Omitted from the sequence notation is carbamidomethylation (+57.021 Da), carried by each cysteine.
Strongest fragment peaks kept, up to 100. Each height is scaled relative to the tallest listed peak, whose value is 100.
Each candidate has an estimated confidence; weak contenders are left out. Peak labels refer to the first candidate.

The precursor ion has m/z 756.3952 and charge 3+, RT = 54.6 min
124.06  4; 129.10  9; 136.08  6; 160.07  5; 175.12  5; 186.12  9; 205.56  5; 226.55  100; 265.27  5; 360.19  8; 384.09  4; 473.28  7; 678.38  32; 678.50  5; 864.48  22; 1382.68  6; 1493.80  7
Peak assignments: 136.08 [immonium Y], 175.12 [y1], 186.12 [b2], 360.19 [internal PYV], 473.28 [internal PYVL], 678.38 [y6], 864.48 [y8], 1382.68 [y13]
Ranking:
  GKPYVLLGGGQDAM(ox)SVTTTSLR	60%

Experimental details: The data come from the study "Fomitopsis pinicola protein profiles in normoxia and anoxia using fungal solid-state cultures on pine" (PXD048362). Sample source (organism): Fomitopsis pinicola. The digesting enzyme was trypsin. The instrument used was Orbitrap Exploris 480.